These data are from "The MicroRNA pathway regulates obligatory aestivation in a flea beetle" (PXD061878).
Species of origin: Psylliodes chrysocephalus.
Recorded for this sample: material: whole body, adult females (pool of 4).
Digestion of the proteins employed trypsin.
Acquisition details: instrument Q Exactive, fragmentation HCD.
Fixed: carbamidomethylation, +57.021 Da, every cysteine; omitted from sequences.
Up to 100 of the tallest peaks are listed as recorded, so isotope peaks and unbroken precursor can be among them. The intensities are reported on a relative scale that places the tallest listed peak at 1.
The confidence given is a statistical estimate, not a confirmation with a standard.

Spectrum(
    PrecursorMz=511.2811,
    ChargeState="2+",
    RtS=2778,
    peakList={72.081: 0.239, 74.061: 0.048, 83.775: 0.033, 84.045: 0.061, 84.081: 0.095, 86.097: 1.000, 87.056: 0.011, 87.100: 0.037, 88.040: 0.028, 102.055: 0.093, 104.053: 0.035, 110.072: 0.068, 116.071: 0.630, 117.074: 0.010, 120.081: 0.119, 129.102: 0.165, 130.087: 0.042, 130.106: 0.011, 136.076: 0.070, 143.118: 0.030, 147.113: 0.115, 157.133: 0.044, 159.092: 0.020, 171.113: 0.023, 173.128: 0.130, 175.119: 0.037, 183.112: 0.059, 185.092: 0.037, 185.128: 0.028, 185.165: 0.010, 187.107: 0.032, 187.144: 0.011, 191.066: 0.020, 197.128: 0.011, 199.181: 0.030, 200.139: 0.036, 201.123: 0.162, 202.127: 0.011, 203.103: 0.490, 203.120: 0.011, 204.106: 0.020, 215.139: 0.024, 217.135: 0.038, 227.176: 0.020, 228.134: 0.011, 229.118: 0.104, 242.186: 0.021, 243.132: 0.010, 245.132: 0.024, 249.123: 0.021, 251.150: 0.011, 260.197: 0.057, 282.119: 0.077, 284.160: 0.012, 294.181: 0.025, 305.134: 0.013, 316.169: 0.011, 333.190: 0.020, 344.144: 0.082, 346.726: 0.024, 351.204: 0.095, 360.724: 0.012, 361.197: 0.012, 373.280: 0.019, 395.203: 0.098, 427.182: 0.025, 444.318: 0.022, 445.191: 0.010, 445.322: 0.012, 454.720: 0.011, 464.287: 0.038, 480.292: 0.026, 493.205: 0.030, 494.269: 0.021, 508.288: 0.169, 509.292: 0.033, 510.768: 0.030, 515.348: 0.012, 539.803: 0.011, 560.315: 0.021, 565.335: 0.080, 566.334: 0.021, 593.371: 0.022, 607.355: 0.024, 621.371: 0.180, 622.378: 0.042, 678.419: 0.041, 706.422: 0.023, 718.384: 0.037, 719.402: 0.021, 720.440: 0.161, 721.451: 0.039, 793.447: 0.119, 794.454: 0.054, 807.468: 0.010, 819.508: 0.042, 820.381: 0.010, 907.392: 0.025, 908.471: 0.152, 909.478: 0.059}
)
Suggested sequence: IDDITIGFK (prob. 99%)
Monoisotopic mass: 1020.5492 Da
Precursor error: -1.5 ppm
Backbone bonds with an ion: 8 of 8
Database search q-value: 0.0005
Measured neutral mass: 1020.548 Da
Order not fixed by the main ion series: none
Annotated peaks: 86.10 Imm-L/I | 129.10 y_1-H2O | 201.12 a_2 | 908.47 y_8 | 120.08 Imm-F | 793.45 y_7 | 147.11 y_1 | 229.12 b_2 | 351.20 y_3 | 84.08 Imm-K-NH3 | 344.14 b_3 | 565.34 y_5 | 909.48 y_8 M+1 | 794.45 y_7 M+1 | 74.06 Imm-T | 130.09 y_1-NH3 | 678.42 y_6 | 464.29 y_4 | 87.10 Imm-L/I M+1 | 88.04 Imm-D | 294.18 y_2 | 566.33 y_5 M+1 | 333.19 y_3-H2O | 202.13 a_2 M+1 | 130.11 y_1-H2O M+1 | 445.19 int DDIT